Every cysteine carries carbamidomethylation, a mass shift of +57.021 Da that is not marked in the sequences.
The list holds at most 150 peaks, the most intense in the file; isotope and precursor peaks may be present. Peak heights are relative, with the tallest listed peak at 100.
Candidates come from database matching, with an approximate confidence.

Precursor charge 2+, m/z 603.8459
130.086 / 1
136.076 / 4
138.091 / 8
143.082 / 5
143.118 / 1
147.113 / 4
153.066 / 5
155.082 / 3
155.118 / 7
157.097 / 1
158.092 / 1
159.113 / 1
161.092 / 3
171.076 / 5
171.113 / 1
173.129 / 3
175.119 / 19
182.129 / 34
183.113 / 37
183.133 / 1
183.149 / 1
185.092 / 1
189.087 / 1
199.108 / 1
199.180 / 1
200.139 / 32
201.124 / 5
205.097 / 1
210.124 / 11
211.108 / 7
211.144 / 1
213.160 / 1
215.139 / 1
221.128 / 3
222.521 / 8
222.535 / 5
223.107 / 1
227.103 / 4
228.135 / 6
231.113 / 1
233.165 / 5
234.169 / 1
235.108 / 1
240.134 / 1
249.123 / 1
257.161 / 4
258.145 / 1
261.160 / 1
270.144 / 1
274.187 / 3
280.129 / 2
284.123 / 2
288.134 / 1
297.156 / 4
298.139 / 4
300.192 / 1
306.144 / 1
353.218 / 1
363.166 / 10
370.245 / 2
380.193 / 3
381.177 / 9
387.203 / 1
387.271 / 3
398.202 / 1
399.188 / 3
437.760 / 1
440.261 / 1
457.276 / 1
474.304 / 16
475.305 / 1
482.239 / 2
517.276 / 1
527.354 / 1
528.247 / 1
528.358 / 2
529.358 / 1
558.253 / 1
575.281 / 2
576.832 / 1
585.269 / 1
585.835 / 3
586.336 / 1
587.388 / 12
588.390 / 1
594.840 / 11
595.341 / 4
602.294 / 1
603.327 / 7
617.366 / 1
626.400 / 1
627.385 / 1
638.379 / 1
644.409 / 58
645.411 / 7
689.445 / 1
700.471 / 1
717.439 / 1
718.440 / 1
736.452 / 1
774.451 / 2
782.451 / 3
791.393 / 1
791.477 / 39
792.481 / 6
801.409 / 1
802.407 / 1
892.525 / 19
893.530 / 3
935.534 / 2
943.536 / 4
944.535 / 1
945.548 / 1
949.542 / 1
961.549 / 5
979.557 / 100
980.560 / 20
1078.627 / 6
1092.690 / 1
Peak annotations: {"175.119": "y1 +R", "274.187": "y2 +V", "387.271": "y3 +I", "474.304": "y4 +S", "587.388": "y5 +L", "644.409": "y6 +G", "791.477": "y7 +F", "892.525": "y8 +T", "979.557": "y9 +S", "1078.627": "y10 +V", "228.135": "b2 +QV", "158.092": "y1-NH3", "257.161": "y2-NH3", "370.245": "y3-NH3", "457.276": "y4-NH3", "626.400": "y6-H2O", "627.385": "y6-NH3", "774.451": "y7-NH3", "437.760": "y8-H2O^2+", "961.549": "y9-H2O", "210.124": "b2-H2O", "211.108": "b2-NH3", "297.156": "b3-H2O", "298.139": "b3-NH3", "398.202": "b4-H2O", "399.188": "b4-NH3", "802.407": "b8-H2O", "200.139": "a2", "594.840": "precursor-H2O^2+", "143.118": "GL-CO internal", "161.092": "ST-CO internal", "171.076": "ST-H2O internal", "171.113": "GL internal", "173.129": "LS-CO internal", "183.113": "LS-H2O internal", "189.087": "ST internal", "201.124": "LS internal", "205.097": "FG internal", "213.160": "IV internal", "221.128": "TF-CO internal", "231.113": "TF-H2O internal", "240.134": "GLS-H2O internal", "249.123": "TF internal", "258.145": "GLS internal", "288.134": "TFG-H2O internal", "300.192": "SIV internal", "306.144": "TFG internal", "475.305": "y4 isotope", "588.390": "y5 isotope", "595.341": "precursor-H2O^2+ isotope", "645.411": "y6 isotope", "792.481": "y7 isotope", "893.530": "y8 isotope", "980.560": "y9 isotope"}
Best match: QVSTFGLSIVR [50%]; else QVSTFGLSLVR [50%]
Mass alone cannot separate the I and L versions.
Precursor neutral mass: 1205.677 Da

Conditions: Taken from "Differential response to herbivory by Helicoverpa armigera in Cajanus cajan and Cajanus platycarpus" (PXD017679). This one is from Cajanus cajan. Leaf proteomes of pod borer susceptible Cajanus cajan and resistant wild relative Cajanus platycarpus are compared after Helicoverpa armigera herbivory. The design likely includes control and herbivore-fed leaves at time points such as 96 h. Sample conditions: material: leaf. Proteins were subjected to digestion with trypsin. Instrument used: Q Exactive HF.